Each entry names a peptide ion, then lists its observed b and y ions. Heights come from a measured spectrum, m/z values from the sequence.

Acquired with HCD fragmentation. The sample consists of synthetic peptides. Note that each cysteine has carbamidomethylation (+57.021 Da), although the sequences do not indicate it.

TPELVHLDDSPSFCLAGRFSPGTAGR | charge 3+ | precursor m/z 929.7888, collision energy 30
1230.6080|0.117 (y23++)
1174.0660|0.293 (y22++)
1124.5319|1.000 (y21++)
1115.5334|0.077 (b20++)
1107.5317|0.172 (b10)
1056.0023|0.558 (y20++)
1020.4996|0.113 (b9)
999.4603|0.538 (y19++)
941.9468|0.185 (y18++)
905.4727|0.043 (b8)
884.4334|0.758 (y17++)
840.9174|0.174 (y16++)
792.3999|0.042 (y8)
792.3910|0.042 (y15++)
790.4457|0.147 (b7)
677.3617|0.140 (b6)
540.3028|0.203 (b5)
441.2344|0.386 (b4)
328.1503|0.206 (b3)
199.1077|0.128 (b2)
175.1190|0.138 (y1)

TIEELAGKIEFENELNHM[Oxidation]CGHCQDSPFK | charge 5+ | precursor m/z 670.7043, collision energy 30
1254.5225|0.038 (y20++)
1235.4932|0.025 (y10)
1197.9805|0.040 (y19++)
1133.4591|0.030 (y18++)
1059.9249|0.034 (y17++)
995.4036|0.066 (y16++)
959.7633|0.091 (y24+++)
922.0686|0.172 (y23+++)
898.3896|0.157 (y22+++)
881.3822|0.131 (y7)
879.3824|0.032 (y21+++)
877.0542|0.027 (b22+++)
873.8609|0.083 (y14++)
836.6841|0.067 (y20+++)
817.3188|0.137 (y13++)
798.9894|0.060 (y19+++)
760.2974|0.138 (y12++)
755.9752|0.098 (y18+++)
721.3515|0.073 (y6)
706.9524|0.043 (y17+++)
663.9382|0.101 (y16+++)
625.9239|0.014 (y15+++)
618.2502|0.028 (y10++)
593.2930|0.048 (y5)
586.3083|0.020 (b5)
582.9097|0.066 (y14+++)
545.2150|0.037 (y13+++)
509.7242|0.026 (y8++)
507.2007|0.067 (y12+++)
478.2660|0.328 (y4)
473.2242|0.066 (b4)
441.1947|0.039 (y7++)
391.2340|0.120 (y3)
344.1816|0.106 (b3)
294.1812|0.042 (y2)
215.1390|1.000 (b2)
147.1128|0.211 (y1)

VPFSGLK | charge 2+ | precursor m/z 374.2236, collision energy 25
648.3715|0.432 (y6)
601.3344|0.002 (b6)
551.3188|0.211 (y5)
488.2504|0.006 (b5)
404.2504|0.082 (y4)
324.6894|1.000 (y6++)
317.2183|0.017 (y3)
276.1630|0.005 (y5++)
260.1969|0.002 (y2)
197.1284|0.032 (b2)
147.1128|0.028 (y1)

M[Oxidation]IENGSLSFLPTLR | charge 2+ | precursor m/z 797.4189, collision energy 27
1446.7952|0.022 (y13)
1333.7111|0.516 (y12)
1204.6685|0.466 (y11)
1108.5343|0.063 (b10)
1090.6255|0.355 (y10)
1033.6040|0.183 (y9)
995.4503|0.036 (b9)
946.5720|0.285 (y8)
848.3818|0.029 (b8)
833.4880|0.536 (y7)
761.3498|0.045 (b7)
746.4559|0.238 (y6)
648.2657|0.047 (b6)
599.3875|0.284 (y5)
561.2337|0.090 (b5)
504.2122|0.087 (b4)
486.3035|1.000 (y4)
390.1693|0.313 (b3)
389.2507|0.033 (y3)
288.2030|0.030 (y2)
261.1267|0.388 (b2)
175.1190|0.066 (y1)

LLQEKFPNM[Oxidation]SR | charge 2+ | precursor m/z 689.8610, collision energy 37
1152.5466|0.073 (y9)
1024.4880|0.167 (y8)
895.4454|0.223 (y7)
767.3505|0.485 (y6)
759.4399|0.062 (b6)
620.2820|1.000 (y5)
484.2766|0.058 (b4)
355.2340|0.186 (b3)
262.1510|0.119 (y2)
227.1754|0.318 (b2)
175.1190|0.215 (y1)

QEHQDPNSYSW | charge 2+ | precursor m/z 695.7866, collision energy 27
1186.4760|0.205 (b10)
1099.4440|0.393 (b9)
936.3806|0.275 (b8)
849.3486|0.125 (b7)
753.3203|0.085 (y6)
735.3057|0.070 (b6)
638.2529|0.249 (b5)
593.7416|0.171 (b10++)
550.2256|0.063 (b9++)
523.2260|0.049 (b4)
468.6939|0.188 (b8++)
455.1925|0.064 (y3)
425.1779|0.092 (b7++)
395.1674|0.044 (b3)
292.1292|1.000 (y2)
205.0972|0.554 (y1)

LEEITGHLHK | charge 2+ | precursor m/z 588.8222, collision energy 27
1063.5531|0.161 (y9)
1030.5316|0.217 (b9)
934.5105|0.958 (y8)
893.4727|0.163 (b8)
805.4679|0.479 (y7)
780.3887|0.106 (b7)
692.3839|0.967 (y6)
643.3297|0.014 (b6)
591.3362|0.451 (y5)
586.3083|0.065 (b5)
534.3147|0.092 (y4)
532.2802|0.460 (y9++)
515.7695|0.080 (b9++)
485.2606|0.123 (b4)
467.7589|0.573 (y8++)
403.2376|0.058 (y7++)
397.2558|0.125 (y3)
372.1765|0.768 (b3)
346.6956|0.025 (y6++)
284.1717|0.253 (y2)
243.1339|1.000 (b2)
147.1128|0.228 (y1)

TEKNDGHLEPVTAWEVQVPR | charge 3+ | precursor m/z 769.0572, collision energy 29
1392.6754|0.096 (b13)
1321.6383|0.089 (b12)
1281.6949|0.616 (y11)
1220.5906|0.102 (b11)
1085.5739|0.971 (y9)
1038.0371|0.143 (y18++)
1024.4694|0.719 (b9)
984.5261|0.709 (y8)
913.4890|1.000 (y7)
895.4268|0.310 (b8)
854.4023|0.200 (b15++)
782.3428|0.200 (b7)
727.4097|0.998 (y6)
696.8413|0.277 (b13++)
661.3228|0.196 (b12++)
641.3511|0.455 (y11++)
610.7990|0.405 (b11++)
598.3671|0.910 (y5)
561.2647|0.387 (b10++)
512.7383|0.856 (b9++)
499.2987|0.472 (y4)
457.2481|0.117 (y7++)
448.2170|0.160 (b8++)
391.6750|0.229 (b7++)
371.2401|0.257 (y3)
272.1717|0.453 (y2)
231.0975|0.292 (b2)
175.1190|0.119 (y1)